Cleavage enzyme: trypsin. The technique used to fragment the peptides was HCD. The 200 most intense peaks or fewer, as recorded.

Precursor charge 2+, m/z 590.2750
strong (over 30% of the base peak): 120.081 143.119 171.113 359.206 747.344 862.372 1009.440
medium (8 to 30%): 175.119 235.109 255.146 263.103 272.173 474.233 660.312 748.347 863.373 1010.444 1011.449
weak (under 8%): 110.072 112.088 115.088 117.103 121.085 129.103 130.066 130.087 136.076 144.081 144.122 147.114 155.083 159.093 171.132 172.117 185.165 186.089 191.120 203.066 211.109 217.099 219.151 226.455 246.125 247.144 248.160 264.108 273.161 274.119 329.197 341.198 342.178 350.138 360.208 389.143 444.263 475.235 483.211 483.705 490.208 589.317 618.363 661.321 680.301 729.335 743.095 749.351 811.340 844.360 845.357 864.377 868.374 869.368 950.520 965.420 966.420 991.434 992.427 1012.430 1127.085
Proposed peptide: AVFDSWDSPR (almost certain, 99%)
PTMs: none | Mass error: -0.2 ppm | Bonds covered: 8 of 9 | Observed mass: 1178.535 Da | Residues the ladder does not order: A1-V2
Ion assignments: a2 (143.119), immonium F (120.081), y6 (747.344), y8 (1009.440), y7 (862.372), b2 (171.113), y3 (359.206), y8 isotope (1010.444), y6 isotope (748.347), y4 (474.233), y7 isotope (863.373), y5 (660.312), internal FD (263.103), y2-NH3 (255.146), internal FD-CO (235.109), y1 (175.119), y8 2nd isotope (1011.449), y2 (272.173), a2 isotope (144.122), immonium F isotope (121.085), y3 isotope (360.208), y7-H2O (844.360), y5 isotope (661.321), immonium W (159.093), y6 2nd isotope (749.351), y4 isotope (475.235), internal FDS (350.138), internal VF-CO (219.151), y7 2nd isotope (864.377), y8-H2O (991.434), y7-H2O isotope (845.357), y3-NH3 (342.178), b2 isotope (172.117), internal SW (274.119), internal SW-CO (246.125), y6-H2O (729.335), internal DS (203.066), internal VF (247.144), immonium R-NH3 (112.088), y3-H2O (341.198), internal FD isotope (264.108)